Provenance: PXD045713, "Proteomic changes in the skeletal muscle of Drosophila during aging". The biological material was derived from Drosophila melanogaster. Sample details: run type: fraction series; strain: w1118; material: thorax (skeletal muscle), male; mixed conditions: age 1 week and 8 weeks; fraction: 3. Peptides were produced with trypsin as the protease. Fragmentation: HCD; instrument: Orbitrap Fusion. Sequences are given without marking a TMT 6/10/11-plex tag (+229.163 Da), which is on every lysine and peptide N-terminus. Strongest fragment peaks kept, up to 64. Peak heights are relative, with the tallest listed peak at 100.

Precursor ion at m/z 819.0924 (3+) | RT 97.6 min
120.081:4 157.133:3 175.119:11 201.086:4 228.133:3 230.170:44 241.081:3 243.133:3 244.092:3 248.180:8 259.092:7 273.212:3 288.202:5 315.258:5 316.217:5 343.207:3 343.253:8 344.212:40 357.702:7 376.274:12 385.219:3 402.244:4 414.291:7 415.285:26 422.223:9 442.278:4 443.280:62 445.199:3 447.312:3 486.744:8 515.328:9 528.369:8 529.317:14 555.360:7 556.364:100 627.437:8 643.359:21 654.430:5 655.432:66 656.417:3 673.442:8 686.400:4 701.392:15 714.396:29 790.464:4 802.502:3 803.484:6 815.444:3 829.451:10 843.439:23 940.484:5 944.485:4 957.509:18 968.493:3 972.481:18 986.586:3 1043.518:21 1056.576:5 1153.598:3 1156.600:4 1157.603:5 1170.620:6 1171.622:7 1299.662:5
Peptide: IADNAEEALENVQQGELNLR (very high, 99%)
Mods: only the fixed ones; Chemical formula: C100[13C]4H172N29[15N]O38; Calculated mass: 2454.2553 Da; Mass error: +0.0 ppm; Intensity explained: 41%; Bond coverage: 18 of 19; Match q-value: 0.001; Species: Drosophila melanogaster; Stretches of unproven order: G15-E16
Peak assignments:
120.081 4 none
157.133 3 none
175.119 11 y_1+
201.086 4 none
228.133 3 none
230.170 44 intact tag
241.081 3 none
243.133 3 none
244.092 3 none
248.180 8 none
259.092 7 none
273.212 3 none
288.202 5 y_2+
315.258 5 a_1+
316.217 5 none
343.207 3 none
343.253 8 b_1+
344.212 40 none
357.702 7 none
376.274 12 none
385.219 3 y_3-NH3+
402.244 4 y_3+
414.291 7 b_2+
415.285 26 none
422.223 9 none
442.278 4 none
443.280 62 none
445.199 3 none
447.312 3 none
486.744 8 none
515.328 9 y_4+
528.369 8 none
529.317 14 b_3+
555.360 7 none
556.364 100 none
627.437 8 none
643.359 21 b_4+
654.430 5 none
655.432 66 none
656.417 3 none
673.442 8 none
686.400 4 a_5+
701.392 15 y_6+
714.396 29 b_5+
790.464 4 none
802.502 3 none
803.484 6 none
815.444 3 a_6+
829.451 10 y_7+
843.439 23 b_6+
940.484 5 y_8-NH3+
944.485 4 a_7+
957.509 18 y_8+
968.493 3 none
972.481 18 b_7+
986.586 3 none
1043.518 21 b_8+
1056.576 5 y_9+
1153.598 3 y_10-NH3+
1156.600 4 b_9+
1157.603 5 b_9+ iso1
1170.620 6 y_10+
1171.622 7 y_10+ iso1
1299.662 5 y_11+